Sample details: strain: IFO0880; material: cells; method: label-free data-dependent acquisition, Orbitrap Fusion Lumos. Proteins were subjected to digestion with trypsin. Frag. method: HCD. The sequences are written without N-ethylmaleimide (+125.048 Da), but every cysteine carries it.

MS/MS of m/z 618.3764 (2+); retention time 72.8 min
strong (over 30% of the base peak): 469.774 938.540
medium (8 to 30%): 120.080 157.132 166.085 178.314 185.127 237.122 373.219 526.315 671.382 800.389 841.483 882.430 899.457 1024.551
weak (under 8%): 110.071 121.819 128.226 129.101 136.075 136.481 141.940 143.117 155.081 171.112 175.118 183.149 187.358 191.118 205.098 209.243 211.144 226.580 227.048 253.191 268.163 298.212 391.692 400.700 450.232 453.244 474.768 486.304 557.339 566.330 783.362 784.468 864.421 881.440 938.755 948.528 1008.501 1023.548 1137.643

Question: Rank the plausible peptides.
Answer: AIIPGLNALPTR (prob. 99%)

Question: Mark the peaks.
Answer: 175.118 = y1; 373.219 = y3; 486.304 = y4; 557.339 = y5; 671.382 = y6; 784.468 = y7; 841.483 = y8; 938.540 = y9; 469.774 = y9 2+; 526.315 = y10 2+; 185.127 = b2; 298.212 = b3; 157.132 = a2; 143.117 = GL-CO internal; 155.081 = PG internal; 171.112 = GL internal; 183.149 = IP-CO internal; 211.144 = IP internal; 268.163 = IPG internal; 453.244 = PGLNA internal; 566.330 = PGLNAL internal

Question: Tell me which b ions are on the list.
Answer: b2 and b3.

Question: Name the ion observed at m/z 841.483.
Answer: m/z 841.483: y8, the last 8 residues (GLNALPTR), charge 1+.

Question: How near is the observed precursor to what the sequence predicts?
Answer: The theoretical m/z is 618.3772, which gives an error of -1.2 ppm.

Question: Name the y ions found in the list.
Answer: y1, y3, y4, y5, y6, y7, y8, y9 and y10.